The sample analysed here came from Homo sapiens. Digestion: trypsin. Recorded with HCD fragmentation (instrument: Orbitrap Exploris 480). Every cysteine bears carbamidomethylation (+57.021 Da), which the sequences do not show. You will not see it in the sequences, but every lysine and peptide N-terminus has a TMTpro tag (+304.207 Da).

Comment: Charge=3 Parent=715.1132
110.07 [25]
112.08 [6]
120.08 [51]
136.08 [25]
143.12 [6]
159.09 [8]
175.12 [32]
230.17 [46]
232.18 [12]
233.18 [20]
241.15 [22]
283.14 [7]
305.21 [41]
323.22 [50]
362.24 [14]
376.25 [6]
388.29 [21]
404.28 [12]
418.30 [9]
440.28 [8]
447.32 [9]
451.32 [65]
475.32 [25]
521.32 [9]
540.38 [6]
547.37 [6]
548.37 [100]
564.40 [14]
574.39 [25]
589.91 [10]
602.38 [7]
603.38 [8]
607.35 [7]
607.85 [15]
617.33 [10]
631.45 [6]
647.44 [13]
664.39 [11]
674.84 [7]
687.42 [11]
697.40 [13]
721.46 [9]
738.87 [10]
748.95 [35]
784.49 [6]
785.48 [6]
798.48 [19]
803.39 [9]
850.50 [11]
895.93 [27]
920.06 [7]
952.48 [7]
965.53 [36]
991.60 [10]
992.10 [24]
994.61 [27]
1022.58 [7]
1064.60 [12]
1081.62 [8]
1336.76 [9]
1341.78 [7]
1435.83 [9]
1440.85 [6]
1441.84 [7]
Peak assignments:
immonium F: 120.08
tag ion: 305.21
b1: 362.24
a2: 447.32
y1: 451.32
b2: 475.32
y4 2+: 540.38
y2: 548.37
b3: 574.39
y5 2+: 589.91
internal VKV: 631.45
y3: 647.44
b4: 721.46
b8 2+: 748.95
y8 2+: 785.48
b9 2+: 798.48
b5: 850.50
b6: 965.53
b7: 1064.60
Call: GIVFEDVKVPK
Certainty: 0.99
Next best: none found
Modified residues: only the fixed ones
Molecular formula: C82[13C]21H170N16[15N]6O25
Precursor error: -2.6 ppm
Explained intensity: 45%
Protein's organism: Homo sapiens
Residues the ladder does not order: none